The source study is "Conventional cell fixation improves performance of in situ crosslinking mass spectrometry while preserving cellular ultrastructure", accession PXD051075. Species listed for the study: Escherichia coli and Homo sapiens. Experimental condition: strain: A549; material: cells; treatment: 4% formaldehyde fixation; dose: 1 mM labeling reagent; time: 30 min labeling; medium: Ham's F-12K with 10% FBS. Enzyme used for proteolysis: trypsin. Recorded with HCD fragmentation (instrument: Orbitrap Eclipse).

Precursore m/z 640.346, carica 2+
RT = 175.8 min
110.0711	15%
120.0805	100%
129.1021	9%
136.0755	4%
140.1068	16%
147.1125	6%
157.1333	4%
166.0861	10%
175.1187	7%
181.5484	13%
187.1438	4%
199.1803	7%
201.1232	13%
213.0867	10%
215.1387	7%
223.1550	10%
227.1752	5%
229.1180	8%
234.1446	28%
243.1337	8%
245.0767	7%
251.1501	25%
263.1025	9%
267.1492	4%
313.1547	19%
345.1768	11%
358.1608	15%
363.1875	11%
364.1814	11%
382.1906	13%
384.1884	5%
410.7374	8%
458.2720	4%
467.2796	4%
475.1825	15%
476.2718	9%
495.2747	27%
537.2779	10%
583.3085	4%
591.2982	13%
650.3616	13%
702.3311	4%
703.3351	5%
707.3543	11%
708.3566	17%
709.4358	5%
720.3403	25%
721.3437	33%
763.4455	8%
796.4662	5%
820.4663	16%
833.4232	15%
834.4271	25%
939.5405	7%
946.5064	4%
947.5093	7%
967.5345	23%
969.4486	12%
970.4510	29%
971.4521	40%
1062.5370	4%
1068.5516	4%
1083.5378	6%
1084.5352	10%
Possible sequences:
1. HTGGK[+56.0262]ILGFFF | 0.90
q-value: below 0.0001
Source protein: Small ribosomal subunit protein uS8 (RPS15A, P62244)
Taxon: Homo sapiens
Measured neutral mass: 1278.677 Da
Annotated peaks: y1 166.0861 | y2 313.1547 | b5 537.2779 | b6 650.3616 | b7 763.4455 | b8 820.4663 | b8²⁺ 410.7374 | b9 967.5345 | a9 939.5405 | imm(H) 110.0711 | imm(F) 120.0805